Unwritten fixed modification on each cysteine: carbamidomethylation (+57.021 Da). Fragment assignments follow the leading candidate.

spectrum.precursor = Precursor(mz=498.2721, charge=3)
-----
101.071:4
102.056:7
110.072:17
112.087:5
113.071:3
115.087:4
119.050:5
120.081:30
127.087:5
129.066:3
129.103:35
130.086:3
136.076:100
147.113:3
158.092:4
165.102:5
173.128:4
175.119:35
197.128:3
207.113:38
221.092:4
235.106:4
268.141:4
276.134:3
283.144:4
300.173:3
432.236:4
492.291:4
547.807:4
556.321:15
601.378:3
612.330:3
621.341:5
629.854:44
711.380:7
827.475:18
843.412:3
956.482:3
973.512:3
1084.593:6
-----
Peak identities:
- y1, 175.119
- y5, 601.378
- y7, 827.475
- y8^2+, 492.291
- y9^2+, 556.321
- y10^2+, 629.854
- y11^2+, 711.380
- b2, 235.106
- y1-NH3, 158.092
- y9-NH3^2+, 547.807
- y10-NH3^2+, 621.341
- a2, 207.113
- int(FQ), 276.134
- int(FQR), 432.236
- immonium Q, 101.071
- immonium E, 102.056
- immonium R-NH3, 112.087
- immonium F, 120.081
- immonium Y, 136.076
Peptide: AYFQRPENALKR
Estimated probability: 99%
Modified residues: none; Formula: C67H105N21O18; Calculated monoisotopic mass: 1491.7946 Da; Mass error: -0.1 ppm; Explained intensity: 73%; Cleavages seen: 7 of 11; Protein's organism: Homo sapiens; Observed mass: 1491.794 Da; Residues the ladder does not order: P6-E7, N8-K11

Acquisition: The sample originates from Homo sapiens. Sample details: material: peripheral blood mononuclear cells; treatment: untreated control; extract: cytoplasmic proteins; method: LC-MS/MS, Q Exactive. The data were collected using HCD fragmentation.